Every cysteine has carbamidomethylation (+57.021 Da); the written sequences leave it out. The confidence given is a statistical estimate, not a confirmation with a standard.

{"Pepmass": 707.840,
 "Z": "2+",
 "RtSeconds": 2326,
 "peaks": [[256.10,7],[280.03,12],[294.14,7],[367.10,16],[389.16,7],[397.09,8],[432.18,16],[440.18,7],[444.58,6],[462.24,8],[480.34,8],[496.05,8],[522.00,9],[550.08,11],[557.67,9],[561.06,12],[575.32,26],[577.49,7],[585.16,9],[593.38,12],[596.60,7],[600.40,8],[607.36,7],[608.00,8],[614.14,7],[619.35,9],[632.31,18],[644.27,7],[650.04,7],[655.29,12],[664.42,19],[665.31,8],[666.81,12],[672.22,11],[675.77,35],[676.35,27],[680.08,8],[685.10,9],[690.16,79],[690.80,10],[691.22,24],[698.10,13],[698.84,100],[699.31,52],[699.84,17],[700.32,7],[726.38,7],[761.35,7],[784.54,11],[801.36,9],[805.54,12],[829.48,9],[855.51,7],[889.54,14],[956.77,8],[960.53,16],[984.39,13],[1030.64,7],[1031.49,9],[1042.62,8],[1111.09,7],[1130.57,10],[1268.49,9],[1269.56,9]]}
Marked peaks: precursor-H2O^2 at 698.84 | b_6 or y_5 at 575.32 | b_7 at 632.31 | a_5 at 432.18 | b_13 at 1268.49 | b_13 M+1 at 1269.56 | y_10^2 at 522.00 | y_10 at 1042.62 | b_7-H2O at 614.14 | y_13^2 at 644.27
Peptide: [+27.9949]-VSASSDGAHTEVVK (confidence 85%)
Explained intensity: 23%

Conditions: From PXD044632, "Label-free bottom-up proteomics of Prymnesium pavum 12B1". Organism: Prymnesium parvum. Experimental condition: strain: 12B1; material: lyophilized cell pellet; extract: tryptic peptides (urea/SDS lysate). enzyme=trypsin. The mass spectrometer used was Orbitrap Fusion, with CID as the fragmentation method. MS2 resolution: low (0.5 m/z tolerance).